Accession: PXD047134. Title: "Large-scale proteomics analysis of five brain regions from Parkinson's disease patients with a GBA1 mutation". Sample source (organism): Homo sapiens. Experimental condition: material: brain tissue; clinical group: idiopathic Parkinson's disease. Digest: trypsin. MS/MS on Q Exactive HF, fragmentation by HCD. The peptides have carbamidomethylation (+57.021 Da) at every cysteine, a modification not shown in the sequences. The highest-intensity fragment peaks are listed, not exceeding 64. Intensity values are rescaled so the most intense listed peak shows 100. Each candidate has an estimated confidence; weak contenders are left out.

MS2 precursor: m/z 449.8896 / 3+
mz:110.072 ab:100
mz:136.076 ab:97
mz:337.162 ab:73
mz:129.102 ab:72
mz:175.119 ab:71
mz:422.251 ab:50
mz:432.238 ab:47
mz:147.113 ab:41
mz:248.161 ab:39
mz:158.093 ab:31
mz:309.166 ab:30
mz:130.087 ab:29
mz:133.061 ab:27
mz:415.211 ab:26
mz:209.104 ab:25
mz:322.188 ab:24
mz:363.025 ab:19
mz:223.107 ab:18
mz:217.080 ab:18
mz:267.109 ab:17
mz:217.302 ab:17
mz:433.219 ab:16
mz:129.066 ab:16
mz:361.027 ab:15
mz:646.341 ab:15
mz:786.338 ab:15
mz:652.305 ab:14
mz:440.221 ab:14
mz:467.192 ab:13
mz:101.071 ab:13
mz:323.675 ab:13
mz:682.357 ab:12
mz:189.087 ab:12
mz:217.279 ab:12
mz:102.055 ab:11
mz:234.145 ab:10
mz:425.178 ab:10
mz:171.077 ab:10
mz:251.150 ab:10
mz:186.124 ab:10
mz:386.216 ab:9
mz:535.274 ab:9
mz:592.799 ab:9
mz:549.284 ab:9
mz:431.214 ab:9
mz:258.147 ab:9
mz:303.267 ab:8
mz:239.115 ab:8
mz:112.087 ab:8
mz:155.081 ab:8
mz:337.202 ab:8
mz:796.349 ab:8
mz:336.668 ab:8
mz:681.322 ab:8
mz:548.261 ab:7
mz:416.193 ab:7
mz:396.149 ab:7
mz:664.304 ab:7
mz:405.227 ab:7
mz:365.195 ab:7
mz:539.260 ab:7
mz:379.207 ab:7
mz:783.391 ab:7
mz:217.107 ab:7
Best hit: YSGKEHPVSSEK
Confidence: 90%
Molecular formula: C58H90N16O21
Error: +0.2 ppm
Explained intensity: 33%
Bonds covered: 5 of 11
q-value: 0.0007
Source protein: G protein-regulated inducer of neurite outgrowth 1 (GPRIN1, Q7Z2K8)
Residues: 261-272
Organism: Homo sapiens
Observed mass: 1346.647 Da
Order taken from the database: S2-E5, V8-E11
Ion assignments:
y1	147.11
y5	549.28
y6	646.34
y6++	323.68
y7	783.39
y11++	592.80
y1-H2O	129.10
y1-NH3	130.09
y2-H2O	258.15
a2	223.11
immonium E	102.06
immonium H	110.07
immonium Y	136.08